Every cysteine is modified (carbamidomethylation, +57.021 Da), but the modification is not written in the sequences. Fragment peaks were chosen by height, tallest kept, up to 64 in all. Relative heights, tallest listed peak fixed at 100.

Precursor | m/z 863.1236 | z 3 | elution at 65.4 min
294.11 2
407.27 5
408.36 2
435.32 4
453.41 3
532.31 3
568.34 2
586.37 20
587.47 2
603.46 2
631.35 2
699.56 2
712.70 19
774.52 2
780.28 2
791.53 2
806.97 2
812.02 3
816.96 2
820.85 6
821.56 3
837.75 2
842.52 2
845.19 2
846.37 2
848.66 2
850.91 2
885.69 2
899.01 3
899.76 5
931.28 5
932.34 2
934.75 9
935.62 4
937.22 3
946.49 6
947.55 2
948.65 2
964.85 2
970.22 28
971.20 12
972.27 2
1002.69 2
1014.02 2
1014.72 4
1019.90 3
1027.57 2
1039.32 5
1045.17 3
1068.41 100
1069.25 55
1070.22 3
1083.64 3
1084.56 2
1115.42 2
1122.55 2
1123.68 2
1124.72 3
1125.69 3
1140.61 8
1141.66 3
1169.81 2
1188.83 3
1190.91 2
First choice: EPLLPVAAAPVFSVLHPSDDTNAAR
Confidence in the match: 0.90
PTMs: none | Molecular formula: C116H183N31O36 | Mass error: +1.8 ppm | Explained intensity: 47% | Protein match: Uncharacterized protein (30M24.350, Q586Q0) | Protein positions: 368-392 | Taxon: Trypanosoma brucei | Order not fixed by the main ion series: E1-L3, P5-V6, A9-F12, S13-L15, P17-R25
Identified fragments: 435.32 (b4-H2O); 453.41 (b4); 603.46 (b12²⁺); 712.70 (y21³⁺); 821.56 (b16²⁺); 899.01 (y17²⁺); 934.75 (y18²⁺); 946.49 (y9); 947.55 (y9 M+1); 970.22 (y19²⁺); 1068.41 (y21²⁺); 1083.64 (y10); 1084.56 (y10 M+1); 1124.72 (y22²⁺)

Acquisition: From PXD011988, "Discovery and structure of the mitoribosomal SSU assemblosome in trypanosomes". The sample derives from Trypanosoma brucei brucei TREU927. Conditions of this sample: strain: TREU927; material: affinity-purified mitoribosomal small subunit assembly intermediate. The digesting enzyme was trypsin. Instrument = LTQ Orbitrap Elite. The fragment scans are low resolution (about ±0.5 m/z).